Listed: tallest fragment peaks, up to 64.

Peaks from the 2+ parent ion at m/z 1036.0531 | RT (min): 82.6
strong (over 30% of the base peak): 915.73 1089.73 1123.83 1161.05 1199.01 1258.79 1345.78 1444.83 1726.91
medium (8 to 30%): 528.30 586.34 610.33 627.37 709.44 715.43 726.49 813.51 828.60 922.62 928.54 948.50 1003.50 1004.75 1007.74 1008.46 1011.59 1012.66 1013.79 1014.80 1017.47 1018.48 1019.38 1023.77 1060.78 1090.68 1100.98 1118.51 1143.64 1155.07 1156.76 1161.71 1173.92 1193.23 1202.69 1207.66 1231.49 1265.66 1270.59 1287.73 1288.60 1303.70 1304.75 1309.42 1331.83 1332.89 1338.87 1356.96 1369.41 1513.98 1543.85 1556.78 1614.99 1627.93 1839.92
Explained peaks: y6+ = 586.34, y7+ +E = 715.43, y8+ +I = 828.60, y9+ +S = 915.73, y11+ +LD = 1143.64, y12+ +D = 1258.79, y13+ +S = 1345.78, y14+ +V = 1444.83, y15+ +V = 1543.85, y16+ +A = 1614.99, y19++ +TGA = 922.62, b6+ = 528.30, b7+ +V = 627.37, b8+ +V = 726.49, b9+ +S = 813.51, b10+ +D = 928.54, b12+ +LD = 1156.76, b16+ = 1556.78, b17+ +A = 1627.93, b18+ +V = 1726.91, b19+ +L = 1839.92, b7-NH3+ = 610.33, b8-NH3+ = 709.44
Peptide: NITGAAVVSDLDSIEAAVLGR - secure, 99%
Formula: C88H151N25O32
Calculated monoisotopic mass: 2070.0957 Da
Mass error: -2.0 ppm
Matched intensity: 45%
Bonds covered: 15 of 20
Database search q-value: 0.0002
From protein: Thermosome subunit 2 (cct2, O30560)
Organism: Haloferax volcanii
Measured neutral mass: 2070.092 Da
Order not shown by the fragments: N1-I2, T3-A5, L11-D12, G20-R21

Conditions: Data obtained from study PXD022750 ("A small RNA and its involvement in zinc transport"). The origin of the sample is Haloferax volcanii. Recorded for this sample: strain: H66; genotype: wild type; material: cells; extract: cytosolic fraction; medium: Hv-Ca medium with uracil; time: exponential phase (OD650 0.6-0.74). The sample was digested using trypsin. Instrument: LTQ Orbitrap Velos; fragmentation: CID. Fragment tolerance: 0.5 m/z.